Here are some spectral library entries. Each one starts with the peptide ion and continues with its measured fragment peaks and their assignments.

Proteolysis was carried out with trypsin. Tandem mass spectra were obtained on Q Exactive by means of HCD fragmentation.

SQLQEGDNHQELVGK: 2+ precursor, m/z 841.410
129.102	16	y1-H2O
130.086	5	y1-NH3
147.113	11	y1
175.119	6	?
181.061	8	?
186.123	11	y2-H2O
199.071	6	b2-NH3
204.134	86	y2
216.098	100	b2
242.150	10	int(QL)
303.202	33	y3
326.182	6	?
329.181	30	b3
331.220	4	?
346.208	9	?
371.193	8	int(LQE)
416.286	18	y4
457.239	10	b4
472.277	8	?
545.331	11	y5
586.283	11	b5
612.382	38	?
613.295	5	y11(2+)
633.769	7	b11(2+)
668.813	14	y12-NH3(2+)
673.392	9	y6
677.323	15	y12(2+)
690.309	7	b12(2+)
708.366	17	?
725.352	8	y13-NH3(2+)
733.865	47	y13(2+)
758.333	4	b7
789.885	5	?
794.345	5	?
803.874	5	?
809.875	41	?
810.366	20	?
814.886	9	?
823.898	7	?
824.422	15	?
824.890	4	?
832.407	16	prec-H2O(2+)
832.898	43	prec-NH3(2+)
890.421	5	?
893.405	5	?
923.398	4	?
924.500	11	?
1009.441	8	b9
1022.458	6	?
1039.516	6	y9
1051.453	5	?
1096.538	46	y10
1137.495	7	b10
1207.555	8	?
1225.581	42	y11
1263.601	5	?
1266.535	13	b11
1335.627	4	y12-H2O
1336.614	19	y12-NH3
1353.634	16	y12
1379.619	15	b12
1461.670	4	b13-NH3
1466.721	15	y13
1478.687	36	b13
Confidence in the match: 99%

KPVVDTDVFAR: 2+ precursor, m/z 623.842
86.097	100	?
87.056	15	?
96.817	14	?
101.071	14	?
101.108	8	a1
110.071	9	?
120.081	11	Imm-F
129.102	32	?
136.076	21	?
143.118	10	?
147.113	8	?
169.133	17	?
171.113	7	?
173.129	7	?
175.119	25	y1
187.144	57	?
197.128	23	?
201.123	11	?
203.066	12	?
215.139	55	?
217.133	17	?
226.155	11	b2
245.128	14	?
249.159	11	?
250.118	77	?
278.113	70	?
295.165	12	?
307.213	12	b3-H2O
316.155	12	?
325.224	7	b3
329.181	84	?
372.227	8	?
391.199	7	?
392.180	12	?
399.189	7	?
409.208	19	?
417.198	8	?
464.248	17	?
486.223	7	?
492.233	13	?
492.297	7	y4
510.193	14	?
530.282	38	?
539.316	7	b5
545.304	8	?
559.795	26	y10(2+)
560.304	20	?
614.837	25	prec-H2O(2+)
615.332	34	prec-NH3(2+)
670.376	9	?
673.361	13	?
688.382	7	?
708.366	10	y6
743.441	64	?
744.426	26	?
815.434	22	?
823.391	19	y7
830.472	38	?
922.462	32	y8
931.518	33	?
962.505	12	?
1021.533	22	y9
1059.552	11	?
1118.583	30	y10
Confidence in the match: 99%

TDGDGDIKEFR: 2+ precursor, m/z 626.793
96.819	12	?
112.392	5	?
127.087	78	?
129.066	2	?
129.102	10	?
133.043	2	?
143.118	22	?
171.076	11	?
173.128	8	?
175.119	13	y1
189.087	12	a2
196.108	17	?
197.092	2	?
201.123	4	?
204.134	5	?
212.102	5	?
214.118	55	?
217.082	21	b2
242.113	61	?
272.160	9	?
274.103	6	b3
288.082	2	int(DGD)
322.187	29	y2
325.187	4	?
345.104	4	int(DGDG)
346.707	5	y5(2+)
373.217	4	?
389.130	8	b4
403.745	5	?
432.731	19	y7(2+)
444.257	13	?
451.229	12	y3
456.154	4	?
490.245	7	y8(2+)
506.264	31	?
518.756	56	y9(2+)
522.327	4	?
543.163	4	b6-H2O
559.288	7	?
561.176	7	b6
576.269	21	y10(2+)
579.325	21	y4
604.298	5	?
608.782	4	?
617.786	21	prec-H2O(2+)
687.341	6	?
692.409	18	y5
735.336	4	?
763.357	6	?
800.420	6	?
806.484	7	?
807.434	4	y6
834.424	5	?
864.455	19	y7
914.462	4	?
931.396	5	b9
952.434	10	?
979.482	4	y8
994.486	4	?
1011.520	100	?
1036.503	20	y9
1081.489	4	?
1098.549	16	?
1151.529	4	y10
Confidence in the match: 99%